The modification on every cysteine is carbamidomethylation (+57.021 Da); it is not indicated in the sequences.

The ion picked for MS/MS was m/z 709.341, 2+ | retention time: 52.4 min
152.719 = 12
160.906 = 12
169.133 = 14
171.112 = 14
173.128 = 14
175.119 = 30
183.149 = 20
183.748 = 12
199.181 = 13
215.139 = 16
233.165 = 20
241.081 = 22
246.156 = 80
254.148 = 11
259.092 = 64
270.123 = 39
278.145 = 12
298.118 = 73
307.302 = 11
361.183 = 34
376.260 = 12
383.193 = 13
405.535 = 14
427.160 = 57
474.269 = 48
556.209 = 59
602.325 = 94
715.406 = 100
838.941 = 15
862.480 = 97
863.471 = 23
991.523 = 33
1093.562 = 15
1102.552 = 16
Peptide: [Gln->pyro-Glu]-QWEEFLQLDAR
Confidence: 99%
Alternative assignments: none
Calculated mass: 1416.6674 Da
Intensity explained: 76%
Bond coverage: 9 of 10
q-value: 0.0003
Neutral mass: 1416.667 Da
Order not shown by the fragments: Q1-W2
Labelled peaks:
152.719 = 12 <?>
160.906 = 12 <?>
169.133 = 14 <?>
171.112 = 14 <?>
173.128 = 14 <?>
175.119 = 30 <y(1)>
183.149 = 20 <?>
183.748 = 12 <?>
199.181 = 13 <?>
215.139 = 16 <?>
233.165 = 20 <?>
241.081 = 22 <int EE-H2O>
246.156 = 80 <y(2)>
254.148 = 11 <?>
259.092 = 64 <int EE>
270.123 = 39 <a(2)>
278.145 = 12 <?>
298.118 = 73 <b(2)>
307.302 = 11 <?>
361.183 = 34 <y(3)>
376.260 = 12 <?>
383.193 = 13 <?>
405.535 = 14 <?>
427.160 = 57 <b(3)>
474.269 = 48 <y(4)>
556.209 = 59 <b(4)>
602.325 = 94 <y(5)>
715.406 = 100 <y(6)>
838.941 = 15 <?>
862.480 = 97 <y(7)>
863.471 = 23 <?>
991.523 = 33 <y(8)>
1093.562 = 15 <?>
1102.552 = 16 <y(9)-H2O>

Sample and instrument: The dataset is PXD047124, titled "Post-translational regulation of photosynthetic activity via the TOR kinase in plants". Taxonomy: Nicotiana benthamiana. Experimental condition: material: leaf. The protease used was trypsin. Instrument used: Q Exactive. Fragmentation used: HCD.